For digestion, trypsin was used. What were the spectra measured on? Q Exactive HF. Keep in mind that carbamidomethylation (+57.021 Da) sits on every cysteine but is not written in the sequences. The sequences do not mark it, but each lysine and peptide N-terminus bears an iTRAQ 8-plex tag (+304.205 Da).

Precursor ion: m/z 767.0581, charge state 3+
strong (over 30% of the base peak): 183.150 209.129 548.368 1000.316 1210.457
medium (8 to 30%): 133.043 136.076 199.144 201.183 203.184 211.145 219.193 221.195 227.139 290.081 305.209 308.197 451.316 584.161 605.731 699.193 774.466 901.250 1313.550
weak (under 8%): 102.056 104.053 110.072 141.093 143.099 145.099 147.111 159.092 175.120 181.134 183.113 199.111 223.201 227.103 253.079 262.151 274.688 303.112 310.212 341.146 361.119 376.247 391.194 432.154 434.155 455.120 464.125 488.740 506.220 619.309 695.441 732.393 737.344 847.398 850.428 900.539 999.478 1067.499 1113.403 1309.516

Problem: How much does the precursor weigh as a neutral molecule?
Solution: Multiplying (m/z − 1.00728) by 3 gives a neutral mass of 2298.152 Da.

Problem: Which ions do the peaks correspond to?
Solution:
| m/z | ion |
|---|---|
| 451.32 | y1 +K |
| 548.37 | y2 +P |
| 274.69 | y2^2+ |
| 774.47 | y4 +PE |
| 376.25 | b1 +A |
| 737.34 | b4 +MN[+0.9840]D |
| 850.43 | b5 +L |
| 1067.50 | b7 +CG |
| 1313.55 | b9 +MD |
| 102.06 | imm(E) |
| 104.05 | imm(M) |
| 133.04 | imm(C(cam)) |

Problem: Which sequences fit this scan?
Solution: AMN[+0.9840]DLCGMDLVPEPK - 0.95

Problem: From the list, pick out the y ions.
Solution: y1, y2 and y4.

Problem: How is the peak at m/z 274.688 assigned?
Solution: Ion y2^2+ is the peak at m/z 274.688: the last 2 residues (PK), charge 2+.